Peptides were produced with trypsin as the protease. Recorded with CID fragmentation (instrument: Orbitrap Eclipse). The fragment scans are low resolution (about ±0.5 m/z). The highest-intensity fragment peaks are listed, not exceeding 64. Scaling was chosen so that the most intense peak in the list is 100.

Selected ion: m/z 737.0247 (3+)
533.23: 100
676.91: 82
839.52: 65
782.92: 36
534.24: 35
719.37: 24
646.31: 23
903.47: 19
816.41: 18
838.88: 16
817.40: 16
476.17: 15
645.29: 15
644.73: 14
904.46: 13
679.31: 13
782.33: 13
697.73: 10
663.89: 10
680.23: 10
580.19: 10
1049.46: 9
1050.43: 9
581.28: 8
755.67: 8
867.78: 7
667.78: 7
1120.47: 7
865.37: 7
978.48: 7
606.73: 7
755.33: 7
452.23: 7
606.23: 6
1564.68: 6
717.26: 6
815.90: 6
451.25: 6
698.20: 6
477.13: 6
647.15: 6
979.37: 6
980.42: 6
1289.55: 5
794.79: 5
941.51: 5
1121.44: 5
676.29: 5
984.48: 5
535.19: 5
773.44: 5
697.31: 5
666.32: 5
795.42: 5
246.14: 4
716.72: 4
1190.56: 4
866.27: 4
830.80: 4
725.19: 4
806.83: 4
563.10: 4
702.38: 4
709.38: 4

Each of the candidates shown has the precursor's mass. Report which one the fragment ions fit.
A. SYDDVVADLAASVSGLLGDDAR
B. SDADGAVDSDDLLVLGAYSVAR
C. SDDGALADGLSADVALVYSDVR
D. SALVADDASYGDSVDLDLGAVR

A

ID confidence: high, 99%
Fragment annotation: 533.23 = y5, 534.24 = y5 iso1, 646.31 = y6, 903.47 = y9, 816.41 = y8, 838.88 = b17++, 476.17 = y4, 644.73 = b13-H2O++, 904.46 = y9 iso1, 679.31 = b6, 782.33 = b16++, 697.73 = b14++, 663.89 = y14-H2O++, 580.19 = b5, 1049.46 = b10, 1120.47 = b11, 865.37 = b8, 978.48 = b9, 452.23 = y9++, 815.90 = y17++, 477.13 = y4 iso1, 647.15 = y6 iso1, 1121.44 = b11 iso1, 984.48 = y10-H2O, 773.44 = b16-H2O++, 246.14 = y2, 866.27 = b8 iso1